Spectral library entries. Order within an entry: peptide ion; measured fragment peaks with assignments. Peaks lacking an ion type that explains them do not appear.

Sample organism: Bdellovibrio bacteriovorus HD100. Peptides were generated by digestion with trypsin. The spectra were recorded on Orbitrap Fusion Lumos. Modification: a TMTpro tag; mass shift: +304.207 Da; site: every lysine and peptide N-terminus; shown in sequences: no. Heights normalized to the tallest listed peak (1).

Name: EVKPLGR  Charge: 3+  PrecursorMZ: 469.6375
221.640=0.058 <y4++>
232.141=0.087 <y2>
305.214=0.245 <tag ion>
425.249=0.174 <y4-NH3>
434.257=0.364 <b1>
442.276=0.780 <y4>
483.316=1.000 <b3++>
533.323=0.106 <b2>
588.385=0.141 <b5++>
874.578=0.066 <y5>
Reliability: confident